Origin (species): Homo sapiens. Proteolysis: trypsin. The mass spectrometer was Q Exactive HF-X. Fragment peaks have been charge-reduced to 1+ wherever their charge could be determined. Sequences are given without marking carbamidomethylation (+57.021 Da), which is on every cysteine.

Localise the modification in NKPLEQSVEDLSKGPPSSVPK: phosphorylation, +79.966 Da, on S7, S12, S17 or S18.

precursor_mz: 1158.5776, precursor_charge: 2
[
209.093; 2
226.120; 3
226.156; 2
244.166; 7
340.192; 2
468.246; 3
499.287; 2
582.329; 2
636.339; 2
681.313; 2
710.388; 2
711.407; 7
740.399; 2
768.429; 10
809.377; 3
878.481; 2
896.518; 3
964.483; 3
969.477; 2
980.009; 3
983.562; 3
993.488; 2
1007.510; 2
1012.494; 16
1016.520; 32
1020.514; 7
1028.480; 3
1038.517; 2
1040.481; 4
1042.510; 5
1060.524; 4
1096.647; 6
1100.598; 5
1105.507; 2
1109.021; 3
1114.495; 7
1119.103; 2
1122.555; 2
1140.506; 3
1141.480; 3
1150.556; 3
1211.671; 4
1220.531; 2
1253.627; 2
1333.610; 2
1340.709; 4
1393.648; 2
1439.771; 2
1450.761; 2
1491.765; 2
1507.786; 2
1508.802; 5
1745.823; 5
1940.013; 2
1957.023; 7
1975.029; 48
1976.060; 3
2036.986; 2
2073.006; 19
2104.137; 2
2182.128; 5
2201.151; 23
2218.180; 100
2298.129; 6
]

The modification is placed on S7, which gives NKPLEQS[Phospho]VEDLSKGPPSSVPK. Ion(s) y11 at 1096.647, y12 at 1211.671 and y13 at 1340.709: match for S7, no match for S12. The assignment to S7 agrees with y7 at 711.407, y8 at 768.429 and y11 at 1096.647, while the assignment to S17 does not. Agreement with y7 at 711.407, y8 at 768.429 and y11 at 1096.647 is found for S7 but not for S18.

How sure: 0.99
Fragment ions:
- b2-NH3, 226.120
- y2-H2O, 226.156
- y2, 244.166
- b3, 340.192
- internal PLEQ, 468.246
- y5-H2O, 499.287
- b5, 582.329
- b6, 710.388
- y7, 711.407
- y8, 768.429
- b8-H3PO4, 878.481
- y9, 896.518
- y10, 983.562
- b9-H3PO4, 1007.510
- b19-NH3^2, 1028.480
- y11, 1096.647
- b9, 1105.507
- b10-H3PO4, 1122.555
- y12, 1211.671
- b10, 1220.531
- b11, 1333.610
- y13, 1340.709
- y14, 1439.771
- b13-H3PO4, 1450.761
- b14-H3PO4, 1507.786
- y15-H3PO4, 1508.802
- b19-H3PO4, 1975.029
- y19-H3PO4, 1976.060
- b19, 2073.006
- y20-H3PO4, 2104.137